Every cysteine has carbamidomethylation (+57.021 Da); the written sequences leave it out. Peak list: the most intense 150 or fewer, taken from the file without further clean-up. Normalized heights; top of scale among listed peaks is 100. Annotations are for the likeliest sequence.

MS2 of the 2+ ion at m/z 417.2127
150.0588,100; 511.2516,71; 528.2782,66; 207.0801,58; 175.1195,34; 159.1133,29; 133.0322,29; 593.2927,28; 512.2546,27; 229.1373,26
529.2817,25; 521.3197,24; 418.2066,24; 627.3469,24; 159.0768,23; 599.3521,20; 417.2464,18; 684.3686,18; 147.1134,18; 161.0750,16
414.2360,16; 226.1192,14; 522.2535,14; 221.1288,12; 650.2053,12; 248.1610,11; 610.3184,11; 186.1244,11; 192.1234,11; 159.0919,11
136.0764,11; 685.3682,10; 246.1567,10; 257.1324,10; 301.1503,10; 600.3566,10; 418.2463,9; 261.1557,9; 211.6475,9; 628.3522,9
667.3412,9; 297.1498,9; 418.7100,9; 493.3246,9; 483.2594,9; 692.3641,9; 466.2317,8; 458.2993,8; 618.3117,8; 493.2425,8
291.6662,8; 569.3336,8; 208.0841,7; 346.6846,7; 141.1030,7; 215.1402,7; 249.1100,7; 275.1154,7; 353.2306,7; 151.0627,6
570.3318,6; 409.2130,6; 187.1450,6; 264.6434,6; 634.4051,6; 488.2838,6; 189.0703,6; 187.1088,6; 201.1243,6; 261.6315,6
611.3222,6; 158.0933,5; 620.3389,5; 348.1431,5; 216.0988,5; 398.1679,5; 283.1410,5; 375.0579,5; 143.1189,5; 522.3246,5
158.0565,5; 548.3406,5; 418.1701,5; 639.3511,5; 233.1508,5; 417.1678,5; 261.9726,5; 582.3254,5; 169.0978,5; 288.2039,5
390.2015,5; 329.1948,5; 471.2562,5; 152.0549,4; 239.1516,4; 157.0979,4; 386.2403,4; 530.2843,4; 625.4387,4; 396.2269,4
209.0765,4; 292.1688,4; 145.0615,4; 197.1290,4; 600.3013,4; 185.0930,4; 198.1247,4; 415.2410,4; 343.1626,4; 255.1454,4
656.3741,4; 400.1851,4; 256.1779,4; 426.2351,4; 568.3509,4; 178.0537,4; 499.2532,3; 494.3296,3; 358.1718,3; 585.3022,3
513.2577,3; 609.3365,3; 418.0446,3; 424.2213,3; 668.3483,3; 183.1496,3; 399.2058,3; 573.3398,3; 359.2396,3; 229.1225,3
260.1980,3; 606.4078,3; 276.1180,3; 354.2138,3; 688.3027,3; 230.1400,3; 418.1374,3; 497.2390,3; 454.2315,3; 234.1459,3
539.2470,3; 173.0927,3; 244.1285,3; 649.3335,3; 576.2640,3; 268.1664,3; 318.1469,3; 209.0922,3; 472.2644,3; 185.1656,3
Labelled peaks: 150.0588 y1; 207.0801 y2; 186.1244 b2; 301.1503 b3; 414.2360 b4; 528.2782 b5; 264.6434 b5++; 627.3469 b6; 684.3686 b7; 189.0703 y2-H2O; 688.3027 y7-NH3; 169.0978 b2-NH3; 283.1410 b3-H2O; 396.2269 b4-H2O; 511.2516 b5-NH3; 609.3365 b6-H2O; 610.3184 b6-NH3; 667.3412 b7-NH3; 386.2403 a4; 599.3521 a6; 656.3741 a7; 343.1626 int(DLN); 400.1851 int(GDLN); 151.0627 y1 isotope; 208.0841 y2 isotope; 415.2410 b4 isotope; 512.2546 b5-NH3 isotope; 513.2577 b5-NH3 2nd isotope; 529.2817 b5 isotope; 530.2843 b5 2nd isotope; 600.3566 a6 isotope; 611.3222 b6-NH3 isotope; 628.3522 b6 isotope; 668.3483 b7-NH3 isotope; 685.3682 b7 isotope
Peptide call: KGDLNVGM
Confidence in the match: 99%
Molecular formula: C34H60N10O12S
Monoisotopic mass: 832.4113 Da
Precursor error: -0.5 ppm
Explained intensity: 41%
Cleavages seen: 6 of 7
Organism: Chlamydomonas reinhardtii
Observed mass: 832.411 Da

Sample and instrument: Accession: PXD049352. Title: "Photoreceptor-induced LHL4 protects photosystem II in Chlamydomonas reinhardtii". Organism(s): Chlamydomonas reinhardtii. enzyme=trypsin. Instrument | Orbitrap Exploris 480.